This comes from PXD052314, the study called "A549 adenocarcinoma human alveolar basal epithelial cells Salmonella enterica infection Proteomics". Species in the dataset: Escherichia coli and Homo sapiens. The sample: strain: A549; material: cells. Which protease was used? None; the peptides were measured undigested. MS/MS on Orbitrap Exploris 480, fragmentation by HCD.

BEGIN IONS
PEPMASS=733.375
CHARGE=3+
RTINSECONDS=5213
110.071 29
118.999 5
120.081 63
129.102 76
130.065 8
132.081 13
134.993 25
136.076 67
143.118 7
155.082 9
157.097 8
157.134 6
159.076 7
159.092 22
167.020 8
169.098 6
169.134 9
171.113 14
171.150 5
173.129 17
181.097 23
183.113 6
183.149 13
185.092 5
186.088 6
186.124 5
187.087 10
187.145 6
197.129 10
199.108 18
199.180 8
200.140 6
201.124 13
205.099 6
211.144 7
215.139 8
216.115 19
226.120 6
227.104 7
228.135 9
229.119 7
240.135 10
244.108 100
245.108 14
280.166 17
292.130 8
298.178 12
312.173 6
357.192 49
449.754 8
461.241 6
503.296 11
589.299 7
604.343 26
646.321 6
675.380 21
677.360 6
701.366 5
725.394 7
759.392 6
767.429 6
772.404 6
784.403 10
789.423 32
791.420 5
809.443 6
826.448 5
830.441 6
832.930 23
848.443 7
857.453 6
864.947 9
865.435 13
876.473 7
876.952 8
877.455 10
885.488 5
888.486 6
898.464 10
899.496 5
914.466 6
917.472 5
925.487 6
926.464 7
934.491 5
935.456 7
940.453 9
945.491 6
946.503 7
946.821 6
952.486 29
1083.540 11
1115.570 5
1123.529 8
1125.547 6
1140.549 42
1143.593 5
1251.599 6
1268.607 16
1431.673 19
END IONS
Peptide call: GWILPTVYQGMYNATTRQV
How sure: confident, 99%
Lower-ranked matches: none
Theoretical neutral mass: 2197.0990 Da
Backbone bonds with an ion: 10 of 18
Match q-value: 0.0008
Measured neutral mass: 2197.103 Da
Fragment annotation: 503.296 is y4; 604.343 is y5; 675.380 is y6; 789.423 is y7; 952.486 is y8; 1140.549 is y10; 1268.607 is y11; 1431.673 is y12; 244.108 is b2; 357.192 is b3; 228.135 is y2-H2O; 229.119 is y2-NH3; 935.456 is y8-NH3; 1123.529 is y10-NH3; 216.115 is a2; 280.166 is int PTV-H2O; 298.178 is int PTV; 461.241 is int PTVY; 589.299 is int PTVYQ; 646.321 is int PTVYQG; 136.076 is imm. Y; 159.092 is imm. W